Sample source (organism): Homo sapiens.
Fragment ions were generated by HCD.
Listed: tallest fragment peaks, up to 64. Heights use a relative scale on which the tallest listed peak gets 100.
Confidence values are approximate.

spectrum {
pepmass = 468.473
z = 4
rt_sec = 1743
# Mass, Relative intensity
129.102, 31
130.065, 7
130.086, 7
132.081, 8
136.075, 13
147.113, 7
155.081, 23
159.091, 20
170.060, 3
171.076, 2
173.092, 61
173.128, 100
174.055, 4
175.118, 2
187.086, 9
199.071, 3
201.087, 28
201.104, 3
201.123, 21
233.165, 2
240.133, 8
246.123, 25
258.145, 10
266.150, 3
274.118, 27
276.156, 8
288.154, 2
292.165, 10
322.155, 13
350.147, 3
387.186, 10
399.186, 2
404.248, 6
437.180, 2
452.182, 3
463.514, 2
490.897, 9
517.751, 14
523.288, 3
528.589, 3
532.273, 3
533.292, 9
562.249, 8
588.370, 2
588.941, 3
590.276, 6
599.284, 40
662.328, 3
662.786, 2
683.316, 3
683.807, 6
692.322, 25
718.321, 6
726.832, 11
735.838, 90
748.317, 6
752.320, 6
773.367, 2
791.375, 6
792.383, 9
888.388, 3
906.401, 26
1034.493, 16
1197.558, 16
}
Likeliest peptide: AESLSWYKDEEEKEK, confident, 99%
Mods: none | Explained intensity: 85% | Taxon: Homo sapiens
Ions assigned: internal SL-CO 173.128 | y11(2+) 735.838 | a2 173.092 | y9(2+) 599.284 | y1-H2O 129.102 | b2 201.087 | internal SW 274.118 | y7 906.401 | internal SW-CO 246.123 | y10(2+) 692.322 | internal SL 201.123 | imm W 159.091 | y9 1197.558 | y8 1034.493 | y8(2+) 517.751 | internal WY-CO 322.155 | imm Y 136.075 | y11-H2O(2+) 726.832 | y2-H2O 258.145 | y6-H2O(2+) 387.186 | internal YK 292.165 | y11(3+) 490.897 | y4 533.292 | y12(2+) 792.383 | y2 276.156 | y1-NH3 130.086 | y1 147.113 | y10-NH3(2+) 683.807 | y6 791.375 | y3 404.248 | y9-H2O(2+) 590.276 | y7-H2O 888.388 | y5 662.328 | internal WY 350.147 | y10-H2O(2+) 683.316 | y12(3+) 528.589 | y6-H2O 773.367 | internal SWY 437.180 | internal SLS 288.154